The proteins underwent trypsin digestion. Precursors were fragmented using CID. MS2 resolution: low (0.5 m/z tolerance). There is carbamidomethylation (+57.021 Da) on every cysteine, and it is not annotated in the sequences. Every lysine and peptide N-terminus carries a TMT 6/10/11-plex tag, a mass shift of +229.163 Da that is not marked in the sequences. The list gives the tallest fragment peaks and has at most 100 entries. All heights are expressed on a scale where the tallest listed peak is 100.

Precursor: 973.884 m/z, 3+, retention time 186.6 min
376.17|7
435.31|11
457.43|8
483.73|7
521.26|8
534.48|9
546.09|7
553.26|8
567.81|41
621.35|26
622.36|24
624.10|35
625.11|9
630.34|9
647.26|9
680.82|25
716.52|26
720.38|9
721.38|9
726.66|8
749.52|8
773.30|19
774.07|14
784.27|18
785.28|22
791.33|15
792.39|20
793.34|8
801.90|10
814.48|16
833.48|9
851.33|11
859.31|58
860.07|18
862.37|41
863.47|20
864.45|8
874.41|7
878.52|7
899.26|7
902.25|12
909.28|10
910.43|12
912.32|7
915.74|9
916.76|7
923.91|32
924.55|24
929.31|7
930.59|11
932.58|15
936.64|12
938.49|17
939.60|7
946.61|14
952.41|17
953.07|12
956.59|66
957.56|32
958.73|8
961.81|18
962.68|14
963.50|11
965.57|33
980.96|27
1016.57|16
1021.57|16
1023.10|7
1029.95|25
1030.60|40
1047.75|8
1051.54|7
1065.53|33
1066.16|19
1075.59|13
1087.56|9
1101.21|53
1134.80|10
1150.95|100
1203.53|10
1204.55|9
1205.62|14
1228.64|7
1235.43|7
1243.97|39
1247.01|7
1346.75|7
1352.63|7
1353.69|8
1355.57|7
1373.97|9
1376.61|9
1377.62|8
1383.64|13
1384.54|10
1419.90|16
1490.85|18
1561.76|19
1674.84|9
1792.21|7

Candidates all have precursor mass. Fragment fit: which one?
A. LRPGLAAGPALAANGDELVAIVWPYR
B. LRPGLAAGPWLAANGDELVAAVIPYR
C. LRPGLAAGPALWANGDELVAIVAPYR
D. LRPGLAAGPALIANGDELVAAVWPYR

Chosen: D (LRPGLAAGPALIANGDELVAAVWPYR). For the b and y ions, the match counts are 15 for A, 11 for B, 12 for C and 20 for D.

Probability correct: 99%
Matched peaks: {"y3": 435.31, "y4": 621.35, "y5": 720.38, "y6": 791.33, "y7": 862.37, "y10": 1203.53, "y17^2": 929.31, "b8": 965.57, "b10^2": 567.81, "b11^2": 624.10, "b15^2": 801.90, "b16^2": 859.31, "b17^2": 923.91, "b19^2": 1029.95, "b20^2": 1065.53, "b5-NH3": 749.52, "b11-H2O": 1228.64, "b14^2 or y6-H2O": 773.30, "y7 isotope": 863.47, "y10 isotope": 1204.55}